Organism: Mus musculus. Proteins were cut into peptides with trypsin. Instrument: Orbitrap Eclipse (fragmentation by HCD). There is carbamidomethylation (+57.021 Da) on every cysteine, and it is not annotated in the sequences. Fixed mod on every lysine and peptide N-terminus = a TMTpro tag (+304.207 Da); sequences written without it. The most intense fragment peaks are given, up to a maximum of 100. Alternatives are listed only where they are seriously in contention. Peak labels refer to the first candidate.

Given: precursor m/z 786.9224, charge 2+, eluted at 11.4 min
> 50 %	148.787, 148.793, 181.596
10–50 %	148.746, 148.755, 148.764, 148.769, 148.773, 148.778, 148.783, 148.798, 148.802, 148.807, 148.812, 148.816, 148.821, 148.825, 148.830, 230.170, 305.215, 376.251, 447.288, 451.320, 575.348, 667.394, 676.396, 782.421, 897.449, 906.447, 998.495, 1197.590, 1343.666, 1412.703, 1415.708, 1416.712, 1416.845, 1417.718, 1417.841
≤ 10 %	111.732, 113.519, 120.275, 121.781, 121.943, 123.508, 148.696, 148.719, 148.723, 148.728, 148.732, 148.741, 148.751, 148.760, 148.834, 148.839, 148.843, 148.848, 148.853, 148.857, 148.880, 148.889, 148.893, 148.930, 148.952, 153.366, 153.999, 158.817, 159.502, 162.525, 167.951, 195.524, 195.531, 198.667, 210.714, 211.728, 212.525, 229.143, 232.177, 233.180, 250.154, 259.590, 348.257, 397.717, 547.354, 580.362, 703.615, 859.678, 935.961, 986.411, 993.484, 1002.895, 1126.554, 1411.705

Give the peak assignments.
* 305.215 = whole tag
* 348.257 = a1
* 376.251 = b1
* 447.288 = b2
* 451.320 = y1
* 547.354 = a3
* 575.348 = b3
* 580.362 = y2
* 667.394 = y3
* 676.396 = b4
* 782.421 = y4
* 897.449 = y5
* 906.447 = b6
* 993.484 = b7
* 998.495 = y6
* 1126.554 = y7
* 1197.590 = y8

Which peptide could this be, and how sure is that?
AAQTS[Formyl]DSEK, probability 90%

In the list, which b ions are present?
b1, b2, b3, b4, b6 and b7.

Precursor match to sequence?
The calculated value is m/z 786.9217, and the resulting error is +0.9 ppm.